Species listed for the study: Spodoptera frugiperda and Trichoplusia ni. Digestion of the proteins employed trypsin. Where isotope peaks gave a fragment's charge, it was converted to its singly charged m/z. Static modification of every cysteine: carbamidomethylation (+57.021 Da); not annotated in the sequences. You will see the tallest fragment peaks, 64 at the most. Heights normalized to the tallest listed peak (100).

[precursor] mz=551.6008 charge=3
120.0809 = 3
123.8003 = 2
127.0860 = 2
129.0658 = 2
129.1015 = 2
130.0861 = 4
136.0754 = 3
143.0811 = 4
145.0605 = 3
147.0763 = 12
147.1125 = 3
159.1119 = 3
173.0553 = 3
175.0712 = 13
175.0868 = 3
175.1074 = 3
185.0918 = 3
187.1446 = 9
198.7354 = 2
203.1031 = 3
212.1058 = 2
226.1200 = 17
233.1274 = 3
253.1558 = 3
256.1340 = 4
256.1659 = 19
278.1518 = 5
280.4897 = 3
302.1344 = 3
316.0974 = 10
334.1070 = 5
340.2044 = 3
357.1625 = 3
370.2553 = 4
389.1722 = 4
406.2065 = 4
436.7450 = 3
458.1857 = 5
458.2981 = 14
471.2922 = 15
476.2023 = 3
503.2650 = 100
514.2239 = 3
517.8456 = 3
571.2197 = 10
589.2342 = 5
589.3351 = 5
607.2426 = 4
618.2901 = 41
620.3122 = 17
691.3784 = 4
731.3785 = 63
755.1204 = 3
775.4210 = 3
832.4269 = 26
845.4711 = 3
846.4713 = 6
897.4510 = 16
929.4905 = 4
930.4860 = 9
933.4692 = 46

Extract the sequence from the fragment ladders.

Precursor at m/z 551.6008 and 3+, hence neutral mass 1651.781 Da.

The y ladder begins at 19.018 (water plus a proton) and is read from the C-terminus:
y1 147.1125: +128.0947 = K
y2 278.1518: +131.0393 = M
y3 406.2065: +128.0547 = Q
y4 503.2650: +97.0585 = P
y5 618.2901: +115.0251 = D
y6 731.3785: +113.0884 = L/I
y7 832.4269: +101.0484 = T
y8 933.4692: +101.0423 = T
From the last y ion up to MH+: 719.32 = a stretch that the mass alone does not identify

For the b series, read from the N-terminus and start from a proton (1.007):
b2 175.0712: +174.0639 = tentatively S + S
b4 389.1722: +214.1010 = a gap that could be D + V
b5 476.2023: +87.0301 = S
b6 607.2426: +131.0403 = M

From b 607.2426, y 933.4692 and the neutral mass: 113.08 = L/I

Result: [174.0639 Da][214.1010 Da]SMLTTLDPQMK, incomplete where a mass is shown. Any L could be I.

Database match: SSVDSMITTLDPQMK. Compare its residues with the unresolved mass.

Gap 174.0639 -> SS (174.064)
Gap 214.1010 -> VD (214.095)
Peptide mass: 1651.780 Da (calculated).

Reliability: 99%
Marked peaks:
147.1125  y1
278.1518  y2
406.2065  y3
503.2650  y4
618.2901  y5
731.3785  y6
832.4269  y7
933.4692  y8
175.0712  b2
389.1722  b4
476.2023  b5
607.2426  b6
129.1015  y1-18
130.0861  y1-17
256.1340  b3-18
458.1857  b5-18
589.2342  b6-18
147.0763  a2
175.1074  int(TT-28)
185.0918  int(TT-18)
203.1031  int(TT)
226.1200  int(PQ)
302.1344  int(SVD)
316.0974  int(DSM-18)
334.1070  int(DSM)